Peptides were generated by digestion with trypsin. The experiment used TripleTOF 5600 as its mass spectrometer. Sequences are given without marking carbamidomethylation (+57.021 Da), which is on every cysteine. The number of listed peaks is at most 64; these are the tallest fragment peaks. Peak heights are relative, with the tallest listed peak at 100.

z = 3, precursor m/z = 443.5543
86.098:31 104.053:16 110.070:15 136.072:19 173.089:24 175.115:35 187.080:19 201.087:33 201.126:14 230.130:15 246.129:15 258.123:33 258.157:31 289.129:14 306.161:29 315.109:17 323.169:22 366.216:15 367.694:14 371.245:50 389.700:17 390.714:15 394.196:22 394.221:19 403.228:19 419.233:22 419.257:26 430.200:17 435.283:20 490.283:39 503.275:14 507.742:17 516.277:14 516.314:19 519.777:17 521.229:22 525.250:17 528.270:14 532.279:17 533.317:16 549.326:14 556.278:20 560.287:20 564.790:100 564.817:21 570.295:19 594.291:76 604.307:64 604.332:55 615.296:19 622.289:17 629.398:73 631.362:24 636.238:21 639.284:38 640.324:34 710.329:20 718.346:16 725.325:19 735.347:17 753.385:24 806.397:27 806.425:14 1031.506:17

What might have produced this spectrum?
AEPPQAMNALMR
Assignment confidence: good
Alternative assignments: none

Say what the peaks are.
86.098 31 L/I immonium
104.053 16 M immonium
110.070 15 unassigned
136.072 19 unassigned
173.089 24 a2
175.115 35 unassigned
187.080 19 unassigned
201.087 33 b2
201.126 14 unassigned
230.130 15 unassigned
246.129 15 unassigned
258.123 33 unassigned
258.157 31 unassigned
289.129 14 y2-NH3
306.161 29 y2
315.109 17 unassigned
323.169 22 unassigned
366.216 15 unassigned
367.694 14 unassigned
371.245 50 unassigned
389.700 17 unassigned
390.714 15 unassigned
394.196 22 unassigned
394.221 19 unassigned
403.228 19 unassigned
419.233 22 unassigned
419.257 26 unassigned
430.200 17 unassigned
435.283 20 unassigned
490.283 39 y4
503.275 14 unassigned
507.742 17 y9-NH3(2+)
516.277 14 unassigned
516.314 19 unassigned
519.777 17 unassigned
521.229 22 unassigned
525.250 17 int PPQAM
528.270 14 unassigned
532.279 17 unassigned
533.317 16 unassigned
549.326 14 unassigned
556.278 20 y10-NH3(2+)
560.287 20 unassigned
564.790 100 y10(2+)
564.817 21 unassigned
570.295 19 unassigned
594.291 76 b6
604.307 64 unassigned
604.332 55 y5
615.296 19 unassigned
622.289 17 unassigned
629.398 73 unassigned
631.362 24 unassigned
636.238 21 unassigned
639.284 38 unassigned
640.324 34 unassigned
710.329 20 unassigned
718.346 16 y6-NH3
725.325 19 b7
735.347 17 unassigned
753.385 24 unassigned
806.397 27 y7
806.425 14 unassigned
1031.506 17 y9

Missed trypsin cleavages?
Zero missed sites.

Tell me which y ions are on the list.
y2, y4, y5, y7, y9 and y10.

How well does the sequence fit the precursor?
The calculated value is m/z 443.5532, and the resulting error is +2.6 ppm.